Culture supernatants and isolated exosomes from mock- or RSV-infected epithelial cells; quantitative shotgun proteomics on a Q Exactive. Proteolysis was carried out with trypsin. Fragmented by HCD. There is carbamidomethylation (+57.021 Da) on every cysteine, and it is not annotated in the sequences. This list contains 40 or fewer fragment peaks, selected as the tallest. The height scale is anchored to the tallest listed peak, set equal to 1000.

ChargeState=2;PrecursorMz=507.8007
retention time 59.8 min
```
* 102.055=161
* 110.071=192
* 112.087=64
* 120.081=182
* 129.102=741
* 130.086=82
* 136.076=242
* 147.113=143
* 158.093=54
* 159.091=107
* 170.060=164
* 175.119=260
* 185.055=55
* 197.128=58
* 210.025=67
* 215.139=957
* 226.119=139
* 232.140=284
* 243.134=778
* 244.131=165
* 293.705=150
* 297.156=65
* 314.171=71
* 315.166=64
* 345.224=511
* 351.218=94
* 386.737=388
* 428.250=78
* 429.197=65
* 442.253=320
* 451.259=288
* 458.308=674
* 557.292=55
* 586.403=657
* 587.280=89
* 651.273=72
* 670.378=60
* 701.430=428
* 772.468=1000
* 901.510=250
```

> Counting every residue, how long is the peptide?
The peptide is 9 residues long.

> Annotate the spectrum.
175.119  y1 +R
232.140  y2 +G
345.224  y3 +I
458.308  y4 +I
586.403  y5 +K
293.705  y5^2
701.430  y6 +D
351.218  y6^2
772.468  y7 +A
386.737  y7^2
901.510  y8 +E
451.259  y8^2
243.134  b2 +LE
314.171  b3 +A
429.197  b4 +D
557.292  b5 +K
670.378  b6 +I
158.093  y1-NH3
442.253  y8-H2O^2
215.139  a2
244.131  internal DK
315.166  internal ADK
428.250  internal ADKI
102.055  Imm-E
112.087  Imm-R-NH3

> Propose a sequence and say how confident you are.
LEADKIIGR, probability 0.99

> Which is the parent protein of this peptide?
Desmocollin-3 (DSC3, Q14574), residues 43 to 51.

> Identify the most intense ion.
mz=772.468; ion=y7; description=the last 7 residues (ADKIIGR), charge 1+

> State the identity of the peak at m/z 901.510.
mz=901.510; ion=y8; description=the last 8 residues (EADKIIGR), charge 1+